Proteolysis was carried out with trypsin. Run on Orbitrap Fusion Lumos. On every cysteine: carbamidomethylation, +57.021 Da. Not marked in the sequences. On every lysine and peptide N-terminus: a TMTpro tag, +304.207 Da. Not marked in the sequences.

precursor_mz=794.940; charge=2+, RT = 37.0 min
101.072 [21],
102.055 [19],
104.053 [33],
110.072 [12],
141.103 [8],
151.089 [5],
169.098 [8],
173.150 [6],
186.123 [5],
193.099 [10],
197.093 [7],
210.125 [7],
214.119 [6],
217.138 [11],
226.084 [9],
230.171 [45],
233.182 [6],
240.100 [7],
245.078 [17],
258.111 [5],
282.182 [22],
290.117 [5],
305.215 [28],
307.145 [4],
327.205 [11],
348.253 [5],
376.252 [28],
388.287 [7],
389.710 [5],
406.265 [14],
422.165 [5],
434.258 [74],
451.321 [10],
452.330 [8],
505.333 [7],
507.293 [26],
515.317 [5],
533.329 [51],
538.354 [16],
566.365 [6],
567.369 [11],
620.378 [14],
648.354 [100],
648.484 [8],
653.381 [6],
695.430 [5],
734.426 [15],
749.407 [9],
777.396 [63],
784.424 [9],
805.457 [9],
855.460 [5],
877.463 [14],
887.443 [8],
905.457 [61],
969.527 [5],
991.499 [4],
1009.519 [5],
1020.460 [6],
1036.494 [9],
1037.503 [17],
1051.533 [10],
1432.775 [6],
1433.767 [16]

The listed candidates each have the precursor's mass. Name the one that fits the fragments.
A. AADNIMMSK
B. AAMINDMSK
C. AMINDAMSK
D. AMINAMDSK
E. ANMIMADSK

D

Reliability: 99%
Peak labels: 104.053 [imm(M)], 305.215 [tag ion], 376.252 [b1], 451.321 [y1], 507.293 [b2], 538.354 [y2], 620.378 [b3], 653.381 [y3], 734.426 [b4], 784.424 [y4], 805.457 [b5], 855.460 [y5], 1051.533 [b7]